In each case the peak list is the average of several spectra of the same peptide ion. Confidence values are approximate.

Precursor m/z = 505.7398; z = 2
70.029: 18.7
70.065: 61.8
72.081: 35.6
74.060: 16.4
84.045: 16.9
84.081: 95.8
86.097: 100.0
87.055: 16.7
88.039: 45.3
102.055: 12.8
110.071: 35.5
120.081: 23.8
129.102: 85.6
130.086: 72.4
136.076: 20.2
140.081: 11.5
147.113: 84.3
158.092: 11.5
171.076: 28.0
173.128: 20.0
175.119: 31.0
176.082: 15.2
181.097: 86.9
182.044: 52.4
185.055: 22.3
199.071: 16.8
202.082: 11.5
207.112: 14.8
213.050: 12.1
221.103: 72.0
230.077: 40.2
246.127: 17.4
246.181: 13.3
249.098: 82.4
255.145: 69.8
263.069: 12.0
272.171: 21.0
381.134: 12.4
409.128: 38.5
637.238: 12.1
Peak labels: y1 +K at 147.113; b2 +Q(pyro)H at 249.098; b3 +C(cam) at 409.128; b5 +LD at 637.238; y1-H2O at 129.102; y1-NH3 at 130.086; a1 at 84.045; a2 at 221.103; a3 at 381.134; K-NH3 immonium at 84.081; L/I immonium at 86.097; N immonium at 87.055; D immonium at 88.039; H immonium at 110.071
Call: Q(pyro)HC(cam)LDNLK
Posterior probability: 99%
Modified residues: cyclisation to pyroglutamate on Q1 and carbamidomethylation on C3
Elemental formula: C42H67N13O14S
Share of listed intensity explained: 52%
Bonds covered: 4 of 7
Protein's organism: Escherichia coli

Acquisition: The sample was taken from Escherichia coli. The technique used to fragment the peptides was HCD.